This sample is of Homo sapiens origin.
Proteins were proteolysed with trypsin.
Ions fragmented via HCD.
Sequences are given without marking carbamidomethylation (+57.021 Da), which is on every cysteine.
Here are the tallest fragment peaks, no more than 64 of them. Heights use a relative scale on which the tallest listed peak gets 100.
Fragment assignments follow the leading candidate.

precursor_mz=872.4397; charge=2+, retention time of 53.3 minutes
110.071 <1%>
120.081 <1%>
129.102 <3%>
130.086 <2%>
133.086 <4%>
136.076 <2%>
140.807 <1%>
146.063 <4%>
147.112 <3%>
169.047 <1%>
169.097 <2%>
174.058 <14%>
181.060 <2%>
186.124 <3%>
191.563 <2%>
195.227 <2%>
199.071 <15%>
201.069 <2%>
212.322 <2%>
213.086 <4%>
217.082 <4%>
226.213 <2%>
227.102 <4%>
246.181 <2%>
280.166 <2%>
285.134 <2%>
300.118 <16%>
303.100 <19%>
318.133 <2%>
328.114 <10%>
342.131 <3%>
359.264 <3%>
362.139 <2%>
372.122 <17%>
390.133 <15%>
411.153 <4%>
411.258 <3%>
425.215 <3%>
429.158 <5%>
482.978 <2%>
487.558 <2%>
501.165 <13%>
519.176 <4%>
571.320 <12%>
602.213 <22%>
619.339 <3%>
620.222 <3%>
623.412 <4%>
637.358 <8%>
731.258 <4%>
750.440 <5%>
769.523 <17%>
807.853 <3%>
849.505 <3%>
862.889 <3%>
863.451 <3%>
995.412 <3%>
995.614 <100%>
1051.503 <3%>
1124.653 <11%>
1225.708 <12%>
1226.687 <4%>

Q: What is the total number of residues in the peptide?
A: Residue count: 15.

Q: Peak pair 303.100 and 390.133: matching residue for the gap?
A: A residue mass of 87.032, that of serine (S), matches the observed gap of 87.033.

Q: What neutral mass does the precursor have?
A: 1742.865 Da, which is the difference m/z − 1.00728 multiplied by 2.

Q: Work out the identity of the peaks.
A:
- y1-H2O, 129.102
- y1-NH3, 130.086
- a1, 146.063
- y1, 147.112
- b1, 174.058
- internal ES-H2O, 199.071
- internal ES, 217.082
- internal EP, 227.102
- y2, 246.181
- b2, 303.100
- y3, 359.264
- a3, 362.139
- b3-H2O, 372.122
- b3, 390.133
- internal PVTL, 411.258
- b4-H2O, 501.165
- b4, 519.176
- b5-H2O, 602.213
- b5, 620.222
- internal PVTLLV, 623.412
- internal PEPVTL, 637.358
- b6-H2O, 731.258
- y7, 769.523
- y9, 995.614
- y10, 1124.653
- y11, 1225.708

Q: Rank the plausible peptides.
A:
1. (+42.01)-MESETEPEPVTLLVK, firm

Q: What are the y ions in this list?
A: y1, y2, y3, y7, y9, y10 and y11.